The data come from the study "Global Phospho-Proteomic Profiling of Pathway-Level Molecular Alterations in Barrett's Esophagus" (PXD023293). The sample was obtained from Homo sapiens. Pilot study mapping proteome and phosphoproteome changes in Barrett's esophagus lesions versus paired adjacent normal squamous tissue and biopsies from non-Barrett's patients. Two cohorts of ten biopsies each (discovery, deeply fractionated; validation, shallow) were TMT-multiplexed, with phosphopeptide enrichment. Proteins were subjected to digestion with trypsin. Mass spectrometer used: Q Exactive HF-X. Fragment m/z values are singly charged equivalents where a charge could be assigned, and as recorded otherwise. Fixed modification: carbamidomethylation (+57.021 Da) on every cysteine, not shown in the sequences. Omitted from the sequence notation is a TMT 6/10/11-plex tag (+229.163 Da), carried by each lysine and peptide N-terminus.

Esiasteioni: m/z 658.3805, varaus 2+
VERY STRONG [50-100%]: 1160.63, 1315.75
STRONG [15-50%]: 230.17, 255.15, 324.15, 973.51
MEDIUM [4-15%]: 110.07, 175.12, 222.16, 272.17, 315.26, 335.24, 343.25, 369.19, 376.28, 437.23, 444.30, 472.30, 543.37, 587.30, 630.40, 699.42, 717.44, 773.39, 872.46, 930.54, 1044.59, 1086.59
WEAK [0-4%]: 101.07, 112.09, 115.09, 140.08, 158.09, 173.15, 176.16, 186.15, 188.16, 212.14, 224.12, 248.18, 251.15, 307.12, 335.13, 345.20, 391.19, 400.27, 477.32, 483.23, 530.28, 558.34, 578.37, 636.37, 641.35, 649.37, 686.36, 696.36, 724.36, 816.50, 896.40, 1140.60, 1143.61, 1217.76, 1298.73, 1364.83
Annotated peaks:
m/z 175.12: y1
m/z 272.17: y2
m/z 686.36: y6
m/z 773.39: y7
m/z 872.46: y8
m/z 973.51: y9
m/z 343.25: b1
m/z 444.30: b2
m/z 543.37: b3
m/z 630.40: b4
m/z 717.44: b5
m/z 816.50: b6
m/z 930.54: b7
m/z 1044.59: b8
m/z 158.09: y1-17
m/z 255.15: y2-17
m/z 369.19: y3-17
m/z 483.23: y4-17
m/z 699.42: b5-18
m/z 315.26: a1
m/z 649.37: prec-18^2
m/z 1315.75: prec
m/z 112.09: R-17 immonium
m/z 230.17: tag ion
Possible sequences:
1. LTVSSVNNPR	0.99
Elemental formula: C53[13C]4H99N16[15N]O18 | Error: +0.5 ppm | Matched intensity: 60% | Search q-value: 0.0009 | Source protein: Protein PAT1 homolog 1 (PATL1, Q86TB9) | Residues: 485-494 | Protein's organism: Homo sapiens | Measured neutral mass: 1314.746 Da | Residues the ladder does not order: none